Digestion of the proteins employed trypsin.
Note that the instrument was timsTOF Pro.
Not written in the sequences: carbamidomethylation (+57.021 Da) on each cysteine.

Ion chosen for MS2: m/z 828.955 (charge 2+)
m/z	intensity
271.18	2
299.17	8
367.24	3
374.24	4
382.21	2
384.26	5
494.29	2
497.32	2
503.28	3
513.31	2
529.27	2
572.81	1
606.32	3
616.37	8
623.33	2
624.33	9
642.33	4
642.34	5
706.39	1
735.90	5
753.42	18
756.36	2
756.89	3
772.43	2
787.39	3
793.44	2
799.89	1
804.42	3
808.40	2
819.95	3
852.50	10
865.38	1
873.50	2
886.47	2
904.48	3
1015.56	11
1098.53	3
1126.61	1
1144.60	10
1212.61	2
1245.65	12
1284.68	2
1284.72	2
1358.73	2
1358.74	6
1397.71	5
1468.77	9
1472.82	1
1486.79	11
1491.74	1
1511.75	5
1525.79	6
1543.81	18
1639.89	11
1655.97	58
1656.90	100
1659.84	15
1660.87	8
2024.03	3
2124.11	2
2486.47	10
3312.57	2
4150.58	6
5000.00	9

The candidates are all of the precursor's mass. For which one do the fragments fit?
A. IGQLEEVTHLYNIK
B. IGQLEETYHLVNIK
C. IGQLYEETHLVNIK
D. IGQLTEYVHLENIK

Best fit: D
b and y ion matches: 10 for A, 10 for B, 9 for C and 19 for D.

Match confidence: firm
Fragment annotation: 271.18: a3, 299.17: b3, 374.24: y3, 503.28: y4, 513.31: b5, 572.81: y9²⁺, 616.37: y5, 623.33: y10²⁺, 624.33: b6-H2O, 642.33: b11²⁺, 642.34: b6, 753.42: y6, 787.39: b7-H2O, 819.95: precursor-H2O²⁺, 852.50: y7, 886.47: b8-H2O, 904.48: b8, 1015.56: y8, 1126.61: y9-H2O, 1144.60: y9, 1245.65: y10, 1358.73: y11, 1397.71: b12, 1468.77: y12-H2O, 1486.79: y12, 1525.79: y13-H2O, 1543.81: y13, 1656.90: precursor